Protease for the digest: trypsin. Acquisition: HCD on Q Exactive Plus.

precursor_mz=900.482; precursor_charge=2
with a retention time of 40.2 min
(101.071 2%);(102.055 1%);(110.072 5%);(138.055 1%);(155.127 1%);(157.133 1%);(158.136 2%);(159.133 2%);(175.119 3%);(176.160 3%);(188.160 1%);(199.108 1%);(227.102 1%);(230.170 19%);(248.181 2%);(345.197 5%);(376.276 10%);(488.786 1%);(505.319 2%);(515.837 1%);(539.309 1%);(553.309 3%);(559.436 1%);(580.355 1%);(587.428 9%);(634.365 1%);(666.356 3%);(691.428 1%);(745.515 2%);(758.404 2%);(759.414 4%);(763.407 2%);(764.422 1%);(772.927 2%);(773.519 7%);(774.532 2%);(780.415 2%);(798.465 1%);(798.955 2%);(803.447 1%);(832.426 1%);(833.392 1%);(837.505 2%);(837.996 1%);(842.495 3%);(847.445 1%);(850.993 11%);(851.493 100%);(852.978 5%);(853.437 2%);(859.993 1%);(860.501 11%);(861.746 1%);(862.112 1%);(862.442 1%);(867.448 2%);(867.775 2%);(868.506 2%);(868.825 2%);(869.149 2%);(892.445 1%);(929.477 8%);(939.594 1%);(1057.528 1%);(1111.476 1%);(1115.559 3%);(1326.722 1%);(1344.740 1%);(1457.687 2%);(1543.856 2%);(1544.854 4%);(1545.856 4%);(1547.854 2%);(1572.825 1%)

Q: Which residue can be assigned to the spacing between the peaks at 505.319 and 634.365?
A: The gap is 129.046, which matches glutamate (E), residue mass 129.043.

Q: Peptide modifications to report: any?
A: Yes, list a TMT 6/10/11-plex tag on the N-terminus, a TMT 6/10/11-plex tag on K1, phosphorylation on S4 and a TMT 6/10/11-plex tag on K8.

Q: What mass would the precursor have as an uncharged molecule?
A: That works out to 1798.949 Da: (m/z − 1.00728) × 2.

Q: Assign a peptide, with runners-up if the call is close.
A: (tmt)-K(tmt)WPS(ph)EEEK(tmt)
Posterior probability: 99%
Lower-ranked matches: n/a

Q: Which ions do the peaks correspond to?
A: imm E 102.055; cleaved tag 230.170; y1 376.276; y2 505.319; a1 559.436; b1 587.428; y3 634.365; a2 745.515; y4 763.407; b2 773.519; y5-H3PO4 832.426; precursor-H3PO4++ 851.493; y6-H3PO4 929.477; b4-H3PO4 939.594; y7-H3PO4 1115.559; b7-H3PO4 1326.722

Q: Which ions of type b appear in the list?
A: b1 and b2.